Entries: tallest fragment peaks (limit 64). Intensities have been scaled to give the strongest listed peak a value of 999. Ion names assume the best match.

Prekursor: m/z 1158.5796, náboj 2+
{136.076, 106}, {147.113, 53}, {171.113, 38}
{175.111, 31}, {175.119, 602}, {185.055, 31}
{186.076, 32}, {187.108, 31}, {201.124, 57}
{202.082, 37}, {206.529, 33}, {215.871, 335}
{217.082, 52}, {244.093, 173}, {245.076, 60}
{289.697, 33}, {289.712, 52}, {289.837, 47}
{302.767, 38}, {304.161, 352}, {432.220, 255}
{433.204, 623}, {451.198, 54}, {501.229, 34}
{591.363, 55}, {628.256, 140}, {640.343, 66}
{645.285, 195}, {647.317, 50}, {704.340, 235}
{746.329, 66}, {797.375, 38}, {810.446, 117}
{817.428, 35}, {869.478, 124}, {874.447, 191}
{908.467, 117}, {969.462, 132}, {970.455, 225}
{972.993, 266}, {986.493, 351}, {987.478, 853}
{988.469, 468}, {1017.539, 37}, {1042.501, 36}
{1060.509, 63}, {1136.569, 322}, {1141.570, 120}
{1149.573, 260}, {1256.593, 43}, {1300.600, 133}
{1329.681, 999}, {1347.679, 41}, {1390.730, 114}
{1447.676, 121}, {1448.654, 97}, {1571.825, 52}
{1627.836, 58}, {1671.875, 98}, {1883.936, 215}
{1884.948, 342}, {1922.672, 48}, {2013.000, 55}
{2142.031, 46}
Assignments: {"b2": 171.113, "y1": 175.119, "int. VS": 187.108, "int. SN": 202.082, "int. TD": 217.082, "int. NE": 244.093, "int. DQ(deam)": 245.076, "y2": 304.161, "y3": 433.204, "b5": 501.229, "y5-NH3": 628.256, "y5": 645.285, "y6": 746.329, "b8": 869.478, "y15^2": 908.467, "y8-H2O": 969.462, "y8-NH3": 970.455, "y16^2": 972.993, "y8": 987.478, "p-H2O^2": 1149.573, "y11": 1300.600, "b12": 1329.681, "y12": 1447.676, "b15": 1671.875, "b17": 1883.936, "b17 13C": 1884.948, "b18": 2013.000, "b19": 2142.031}
Proposed peptide: AVSNEIVRFPTDQLTPDQ(deam)ER (confidence 0.98)
Modified residues: deamidation on Q18
Chemical formula: C99H158N28O36
Calculated monoisotopic mass: 2315.1394 Da
Intensity explained: 63%
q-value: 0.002

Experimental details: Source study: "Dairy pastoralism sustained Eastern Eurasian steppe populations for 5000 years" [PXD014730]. Ancient dental calculus from individuals at archaeological sites in the Eastern Eurasian steppe was analysed by shotgun proteomics to detect dietary milk proteins. The aim was to date the onset of ruminant and horse dairying across about 5000 years. Experimental condition: organism: Homo sapiens (ancient); material: dental calculus; extract: demineralized, SP3 protein extraction. Cleaved with trypsin. Spectra from Q Exactive.